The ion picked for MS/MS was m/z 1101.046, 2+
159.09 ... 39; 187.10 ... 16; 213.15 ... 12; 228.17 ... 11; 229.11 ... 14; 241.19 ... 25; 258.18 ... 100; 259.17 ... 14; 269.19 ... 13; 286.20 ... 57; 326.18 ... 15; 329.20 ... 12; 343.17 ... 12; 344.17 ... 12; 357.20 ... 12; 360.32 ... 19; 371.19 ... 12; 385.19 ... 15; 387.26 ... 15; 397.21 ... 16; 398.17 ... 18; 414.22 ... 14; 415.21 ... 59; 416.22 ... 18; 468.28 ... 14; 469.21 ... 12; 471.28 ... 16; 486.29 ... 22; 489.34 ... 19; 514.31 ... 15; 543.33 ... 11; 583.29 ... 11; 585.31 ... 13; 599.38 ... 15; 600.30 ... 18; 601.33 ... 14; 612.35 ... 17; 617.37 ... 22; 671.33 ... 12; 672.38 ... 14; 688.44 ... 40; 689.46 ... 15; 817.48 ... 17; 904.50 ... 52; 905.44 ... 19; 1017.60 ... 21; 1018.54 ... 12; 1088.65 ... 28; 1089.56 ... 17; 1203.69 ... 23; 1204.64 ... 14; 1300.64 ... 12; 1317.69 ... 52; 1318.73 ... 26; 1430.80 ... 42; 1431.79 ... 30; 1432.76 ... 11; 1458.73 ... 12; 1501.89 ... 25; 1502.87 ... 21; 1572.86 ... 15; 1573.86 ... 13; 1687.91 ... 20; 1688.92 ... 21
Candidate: WVEVDAALNDALSEAQENVK (confidence 99%)
PTMs: none; Elemental formula: C95H149N25O35; Calculated mass: 2200.0648 Da; Matched intensity: 74%; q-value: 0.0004; Protein's organism: Trypanosoma brucei; Observed mass: 2200.077 Da
Assignments: 228.17: y2-H2O; 258.18: a2; 286.20: b2; 360.32: y3; 387.26: a3; 397.21: b3-H2O; 415.21: b3; 416.22: b3 M+1; 471.28: y4-H2O; 486.29: a4; 489.34: y4; 514.31: b4; 599.38: y5-H2O; 600.30: y5-NH3; 612.35: b5-NH3; 617.37: y5; 671.33: y6-NH3; 672.38: a6; 688.44: y6; 689.46: y6 M+1; 817.48: y7; 904.50: y8; 905.44: y8 M+1; 1017.60: y9; 1018.54: y9 M+1; 1088.65: y10; 1089.56: y10 M+1; 1203.69: y11; 1204.64: y11 M+1; 1300.64: y12-NH3; 1317.69: y12; 1318.73: y12 M+1; 1430.80: y13; 1431.79: y13 M+1; 1501.89: y14; 1502.87: y14 M+1; 1572.86: y15; 1573.86: y15 M+1; 1687.91: y16; 1688.92: y16 M+1

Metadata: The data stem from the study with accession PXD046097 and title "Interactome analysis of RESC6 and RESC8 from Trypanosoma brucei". Taxon: Trypanosoma brucei. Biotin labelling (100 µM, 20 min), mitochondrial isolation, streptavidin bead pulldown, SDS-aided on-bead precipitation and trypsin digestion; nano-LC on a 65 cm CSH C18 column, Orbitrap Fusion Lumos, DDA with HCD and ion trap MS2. Experimental condition: strain: procyclic form 29-13; material: mitochondrial extract; extract: streptavidin pulldown of biotinylated proteins; genotype: parental (no TurboID). For digestion, trypsin was used. The instrument in this experiment was Orbitrap Fusion Lumos; ions were fragmented by HCD. Fragments were measured at unit resolution, so match them within 0.5 m/z.